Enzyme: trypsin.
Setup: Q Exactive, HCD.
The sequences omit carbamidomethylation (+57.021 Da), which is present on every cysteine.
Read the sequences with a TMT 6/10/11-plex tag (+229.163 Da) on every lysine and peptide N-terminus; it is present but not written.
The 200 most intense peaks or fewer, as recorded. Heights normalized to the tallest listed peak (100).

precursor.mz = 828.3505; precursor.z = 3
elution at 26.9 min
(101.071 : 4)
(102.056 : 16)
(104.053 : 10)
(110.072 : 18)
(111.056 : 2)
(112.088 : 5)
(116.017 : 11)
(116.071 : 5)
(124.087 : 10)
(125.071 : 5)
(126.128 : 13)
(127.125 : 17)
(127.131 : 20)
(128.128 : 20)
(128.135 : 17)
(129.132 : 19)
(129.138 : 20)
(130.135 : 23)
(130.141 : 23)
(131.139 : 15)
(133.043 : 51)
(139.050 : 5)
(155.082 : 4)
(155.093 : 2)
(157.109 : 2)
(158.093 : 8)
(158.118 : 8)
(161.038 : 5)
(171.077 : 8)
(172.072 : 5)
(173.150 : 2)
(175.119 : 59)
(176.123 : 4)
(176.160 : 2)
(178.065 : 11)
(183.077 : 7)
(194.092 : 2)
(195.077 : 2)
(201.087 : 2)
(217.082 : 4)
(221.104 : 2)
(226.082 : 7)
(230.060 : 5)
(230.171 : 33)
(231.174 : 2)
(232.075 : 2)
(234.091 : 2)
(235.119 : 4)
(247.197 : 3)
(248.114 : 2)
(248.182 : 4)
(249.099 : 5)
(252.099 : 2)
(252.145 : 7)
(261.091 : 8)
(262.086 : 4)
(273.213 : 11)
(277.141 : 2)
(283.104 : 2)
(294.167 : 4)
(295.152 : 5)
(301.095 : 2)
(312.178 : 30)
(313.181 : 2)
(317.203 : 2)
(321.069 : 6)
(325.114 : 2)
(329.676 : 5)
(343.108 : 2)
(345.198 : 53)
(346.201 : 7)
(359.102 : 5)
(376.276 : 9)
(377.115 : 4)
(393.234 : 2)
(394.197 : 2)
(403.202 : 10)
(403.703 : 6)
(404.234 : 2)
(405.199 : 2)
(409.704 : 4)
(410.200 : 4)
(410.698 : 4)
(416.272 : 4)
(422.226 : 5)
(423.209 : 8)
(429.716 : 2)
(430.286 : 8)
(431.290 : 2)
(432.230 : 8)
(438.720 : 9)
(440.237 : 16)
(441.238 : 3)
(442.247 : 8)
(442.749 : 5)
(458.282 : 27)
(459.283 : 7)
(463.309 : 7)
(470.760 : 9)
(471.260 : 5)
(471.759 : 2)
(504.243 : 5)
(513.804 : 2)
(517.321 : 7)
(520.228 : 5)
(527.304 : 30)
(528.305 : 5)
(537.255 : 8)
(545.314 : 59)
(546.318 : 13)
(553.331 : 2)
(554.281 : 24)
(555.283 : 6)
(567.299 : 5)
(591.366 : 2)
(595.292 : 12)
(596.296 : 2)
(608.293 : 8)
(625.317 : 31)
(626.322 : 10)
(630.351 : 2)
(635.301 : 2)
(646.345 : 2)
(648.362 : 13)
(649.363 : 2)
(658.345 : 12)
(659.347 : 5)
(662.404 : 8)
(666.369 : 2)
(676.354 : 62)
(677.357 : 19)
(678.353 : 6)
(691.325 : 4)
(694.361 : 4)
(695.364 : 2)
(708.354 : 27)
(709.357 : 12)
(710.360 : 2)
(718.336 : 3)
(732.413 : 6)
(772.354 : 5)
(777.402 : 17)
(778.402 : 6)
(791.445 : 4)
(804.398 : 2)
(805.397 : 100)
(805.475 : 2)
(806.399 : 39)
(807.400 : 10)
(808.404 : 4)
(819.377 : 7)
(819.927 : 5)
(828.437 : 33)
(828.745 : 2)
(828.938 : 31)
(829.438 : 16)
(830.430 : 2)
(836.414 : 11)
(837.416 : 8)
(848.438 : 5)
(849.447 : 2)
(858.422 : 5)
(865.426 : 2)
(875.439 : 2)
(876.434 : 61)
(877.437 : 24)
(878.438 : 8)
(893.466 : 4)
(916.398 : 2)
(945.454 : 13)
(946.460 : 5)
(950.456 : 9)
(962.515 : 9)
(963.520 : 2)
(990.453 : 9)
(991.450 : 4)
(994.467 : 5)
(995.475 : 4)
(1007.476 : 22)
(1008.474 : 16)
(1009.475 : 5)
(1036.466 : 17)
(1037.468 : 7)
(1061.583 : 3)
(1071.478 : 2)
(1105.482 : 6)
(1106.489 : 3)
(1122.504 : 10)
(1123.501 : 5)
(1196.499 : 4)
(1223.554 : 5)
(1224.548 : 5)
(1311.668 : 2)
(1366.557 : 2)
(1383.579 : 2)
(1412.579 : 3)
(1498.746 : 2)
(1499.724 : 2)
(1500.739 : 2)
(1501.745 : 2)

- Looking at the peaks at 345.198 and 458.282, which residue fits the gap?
  Measured gap 113.084 versus residue mass 113.084: a match to leucine or isoleucine (L/I).

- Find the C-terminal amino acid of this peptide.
  Arginine, i.e. R.

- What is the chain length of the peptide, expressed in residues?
  Its length is 19 residues.

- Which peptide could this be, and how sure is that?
  DISMEACCTDGNQM(+15.99)ANQHR (99%)

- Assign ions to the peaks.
  m/z 101.07: imm(Q)
m/z 102.06: imm(E)
m/z 104.05: imm(M)
m/z 110.07: imm(H)
m/z 112.09: imm(R-NH3)
m/z 126.13: reporter ion
m/z 127.13: reporter ion
m/z 127.13: reporter ion
m/z 128.13: reporter ion
m/z 128.14: reporter ion
m/z 129.13: reporter ion
m/z 129.14: reporter ion
m/z 130.14: reporter ion
m/z 130.14: reporter ion
m/z 131.14: reporter ion
m/z 133.04: imm(C(cam))
m/z 157.11: y1-H2O
m/z 158.09: y1-NH3
m/z 172.07: internal-GN
m/z 175.12: y1
m/z 176.12: y1 iso1
m/z 183.08: internal-EA-H2O
m/z 201.09: internal-EA
m/z 217.08: internal-TD
m/z 230.17: tag ion
m/z 231.17: tag ion iso1
m/z 232.08: internal-AC
m/z 234.09: internal-CT-CO
m/z 261.09: internal-ME
m/z 262.09: internal-CT
m/z 294.17: y2-H2O
m/z 295.15: y2-NH3
m/z 312.18: y2
m/z 313.18: y2 iso1
m/z 317.20: a1
m/z 321.07: internal-CC
m/z 345.20: b1
m/z 346.20: b1 iso1
m/z 359.10: internal-CTD-H2O
m/z 377.12: internal-CTD
m/z 422.23: y3-H2O
m/z 423.21: y3-NH3
m/z 430.29: a2
m/z 431.29: a2 iso1
m/z 440.24: y3
m/z 441.24: y3 iso1
m/z 458.28: b2
m/z 459.28: b2 iso1
m/z 517.32: a3
m/z 527.30: b3-H2O
m/z 528.31: b3-H2O iso1
m/z 537.26: y4-NH3
m/z 545.31: b3
m/z 546.32: b3 iso1
m/z 554.28: y4
m/z 555.28: y4 iso1
m/z 608.29: y5-NH3
m/z 625.32: y5
m/z 626.32: y5 iso1
m/z 648.36: a4
m/z 649.36: a4 iso1
m/z 658.35: b4-H2O
m/z 659.35: b4-H2O iso1
m/z 676.35: b4
m/z 677.36: b4 iso1
m/z 708.35: y6-CH4SO
m/z 709.36: y6-CH4SO iso1
m/z 710.36: y6-CH4SO iso2
m/z 772.35: y6
m/z 777.40: a5
m/z 778.40: a5 iso1
m/z 805.40: b5
m/z 806.40: b5 iso1
m/z 807.40: b5 iso2
m/z 808.40: b5 iso3
m/z 836.41: y7-CH4SO
m/z 837.42: y7-CH4SO iso1
m/z 848.44: a6
m/z 849.45: a6 iso1
m/z 858.42: b6-H2O
m/z 876.43: b6
m/z 877.44: b6 iso1
m/z 878.44: b6 iso2
m/z 950.46: y8-CH4SO
m/z 1007.48: y9-CH4SO
m/z 1008.47: a7
m/z 1009.48: a7 iso1
m/z 1036.47: b7
m/z 1037.47: b7 iso1
m/z 1071.48: y9
m/z 1122.50: y10-CH4SO
m/z 1123.50: y10-CH4SO iso1
m/z 1196.50: b8
m/z 1223.55: y11-CH4SO
m/z 1224.55: y11-CH4SO iso1
m/z 1383.58: y12-CH4SO
m/z 1412.58: b10